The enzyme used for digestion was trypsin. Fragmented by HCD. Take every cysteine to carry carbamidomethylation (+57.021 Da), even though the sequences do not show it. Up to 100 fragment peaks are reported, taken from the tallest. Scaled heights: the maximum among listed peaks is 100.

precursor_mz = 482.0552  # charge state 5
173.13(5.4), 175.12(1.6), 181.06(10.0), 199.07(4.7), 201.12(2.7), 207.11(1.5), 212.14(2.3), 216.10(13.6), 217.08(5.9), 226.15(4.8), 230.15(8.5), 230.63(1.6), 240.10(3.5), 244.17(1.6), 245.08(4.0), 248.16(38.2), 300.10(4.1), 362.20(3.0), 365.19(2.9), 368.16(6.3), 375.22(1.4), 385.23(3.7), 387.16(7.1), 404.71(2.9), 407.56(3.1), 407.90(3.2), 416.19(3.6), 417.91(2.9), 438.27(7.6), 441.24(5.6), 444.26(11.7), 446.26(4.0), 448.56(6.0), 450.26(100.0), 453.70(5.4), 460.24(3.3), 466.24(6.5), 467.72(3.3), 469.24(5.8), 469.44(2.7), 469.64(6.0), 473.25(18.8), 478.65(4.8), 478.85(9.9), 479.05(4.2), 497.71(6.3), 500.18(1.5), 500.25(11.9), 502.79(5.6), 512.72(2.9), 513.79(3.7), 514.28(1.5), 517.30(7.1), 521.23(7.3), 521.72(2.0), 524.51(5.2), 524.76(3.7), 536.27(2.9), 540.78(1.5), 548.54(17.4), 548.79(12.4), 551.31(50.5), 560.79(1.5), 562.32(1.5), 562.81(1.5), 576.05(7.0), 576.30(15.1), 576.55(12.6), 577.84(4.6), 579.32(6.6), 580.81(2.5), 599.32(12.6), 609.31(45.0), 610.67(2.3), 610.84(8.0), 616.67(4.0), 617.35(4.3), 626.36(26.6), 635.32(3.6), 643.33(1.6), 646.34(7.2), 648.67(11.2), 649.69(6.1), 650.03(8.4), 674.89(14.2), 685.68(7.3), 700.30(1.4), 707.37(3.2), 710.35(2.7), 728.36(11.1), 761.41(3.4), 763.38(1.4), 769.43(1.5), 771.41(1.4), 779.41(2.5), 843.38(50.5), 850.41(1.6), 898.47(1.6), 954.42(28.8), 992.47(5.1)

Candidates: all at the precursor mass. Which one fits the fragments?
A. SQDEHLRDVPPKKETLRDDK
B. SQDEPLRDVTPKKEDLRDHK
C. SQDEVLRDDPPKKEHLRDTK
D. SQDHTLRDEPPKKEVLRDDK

It is C, SQDEVLRDDPPKKEHLRDTK. Looking at matched b and y ions, we get 4 for A, 3 for B, 12 for C and 2 for D.

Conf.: 0.99
Peak assignments: [(199.07, "b2-NH3+"), (216.10, "b2+"), (230.15, "y2-H2O+"), (248.16, "y2+"), (387.16, "int RDD"), (417.91, "y10+++"), (450.26, "y11+++"), (478.65, "precursor-NH3^5"), (478.85, "precursor-NH3^5 isotope"), (479.05, "precursor-NH3^5 2nd isotope"), (500.25, "int LRDD"), (513.79, "y8++"), (521.23, "b9-NH3++"), (577.84, "y9++"), (616.67, "y15+++"), (617.35, "y10-H2O++"), (626.36, "y10++"), (649.69, "y16+++"), (650.03, "y16+++ isotope"), (674.89, "y11++"), (769.43, "y6+"), (898.47, "y7+")]